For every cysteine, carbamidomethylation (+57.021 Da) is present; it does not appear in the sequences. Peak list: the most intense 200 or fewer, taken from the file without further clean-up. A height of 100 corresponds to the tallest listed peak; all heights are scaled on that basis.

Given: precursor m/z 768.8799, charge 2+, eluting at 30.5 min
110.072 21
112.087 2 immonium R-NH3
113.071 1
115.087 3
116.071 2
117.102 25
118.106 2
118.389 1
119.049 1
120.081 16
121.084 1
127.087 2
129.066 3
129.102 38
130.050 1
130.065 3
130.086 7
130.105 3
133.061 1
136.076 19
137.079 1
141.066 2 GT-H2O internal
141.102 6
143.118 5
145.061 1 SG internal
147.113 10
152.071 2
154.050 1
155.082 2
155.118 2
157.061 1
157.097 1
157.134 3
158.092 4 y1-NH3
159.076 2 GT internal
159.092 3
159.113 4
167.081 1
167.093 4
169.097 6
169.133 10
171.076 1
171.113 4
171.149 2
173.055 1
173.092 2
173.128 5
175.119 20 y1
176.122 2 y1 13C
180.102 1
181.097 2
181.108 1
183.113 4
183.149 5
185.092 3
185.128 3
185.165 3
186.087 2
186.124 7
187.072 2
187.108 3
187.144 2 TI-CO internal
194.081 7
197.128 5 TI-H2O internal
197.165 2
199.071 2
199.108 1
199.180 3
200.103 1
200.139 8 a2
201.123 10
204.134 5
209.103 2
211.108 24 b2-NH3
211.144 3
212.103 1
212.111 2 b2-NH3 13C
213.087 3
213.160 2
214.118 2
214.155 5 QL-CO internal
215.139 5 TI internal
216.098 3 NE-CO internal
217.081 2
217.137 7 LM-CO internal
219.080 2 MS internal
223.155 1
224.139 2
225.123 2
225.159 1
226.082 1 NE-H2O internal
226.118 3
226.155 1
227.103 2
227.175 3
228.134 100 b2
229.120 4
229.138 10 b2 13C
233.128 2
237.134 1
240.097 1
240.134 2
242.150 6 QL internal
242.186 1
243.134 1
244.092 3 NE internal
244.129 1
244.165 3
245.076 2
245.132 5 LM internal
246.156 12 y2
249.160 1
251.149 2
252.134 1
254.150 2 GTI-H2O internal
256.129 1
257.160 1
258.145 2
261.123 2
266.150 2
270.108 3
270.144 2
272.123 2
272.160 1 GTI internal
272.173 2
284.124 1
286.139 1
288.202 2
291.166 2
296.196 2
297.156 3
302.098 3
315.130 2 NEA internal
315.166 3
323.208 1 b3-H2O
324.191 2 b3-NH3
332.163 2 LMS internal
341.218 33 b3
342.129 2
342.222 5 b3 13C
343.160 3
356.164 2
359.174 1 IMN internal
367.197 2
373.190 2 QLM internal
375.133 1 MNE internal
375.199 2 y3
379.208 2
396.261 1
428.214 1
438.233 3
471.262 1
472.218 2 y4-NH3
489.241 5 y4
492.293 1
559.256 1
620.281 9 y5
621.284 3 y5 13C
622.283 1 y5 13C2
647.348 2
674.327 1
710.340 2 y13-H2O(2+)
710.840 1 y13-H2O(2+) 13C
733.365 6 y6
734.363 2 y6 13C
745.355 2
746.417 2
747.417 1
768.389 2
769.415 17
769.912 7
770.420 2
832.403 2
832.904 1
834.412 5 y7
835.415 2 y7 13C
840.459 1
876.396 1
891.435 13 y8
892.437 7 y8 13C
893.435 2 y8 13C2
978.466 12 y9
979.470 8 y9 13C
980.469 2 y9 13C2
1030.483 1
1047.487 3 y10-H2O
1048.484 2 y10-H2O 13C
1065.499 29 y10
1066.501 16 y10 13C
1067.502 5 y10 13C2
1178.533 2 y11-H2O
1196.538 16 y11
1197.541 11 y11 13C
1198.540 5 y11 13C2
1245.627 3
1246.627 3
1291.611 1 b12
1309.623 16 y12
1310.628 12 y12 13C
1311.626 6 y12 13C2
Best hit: VQLMSSGTIMNEAR (99%)
Formula: C62H109N19O22S2; Precursor error: +1.1 ppm; Explained intensity: 52%; Cleavages seen: 12 of 13; Protein: Pyruvate dehydrogenase E1 component (aceE, B6ELF6); Protein's organism: Aliivibrio salmonicida; Observed mass: 1535.745 Da; Stretches of unproven order: V1-Q2

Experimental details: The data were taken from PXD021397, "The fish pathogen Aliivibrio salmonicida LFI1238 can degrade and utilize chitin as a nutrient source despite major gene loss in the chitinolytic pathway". The analysed material came from Aliivibrio salmonicida LFI1238. Experimental condition: strain: LFI1238; medium: minimal medium with 1% beta-chitin as sole carbon source; time: mid-exponential phase. Digested with trypsin. MS/MS on Q Exactive, fragmentation by HCD.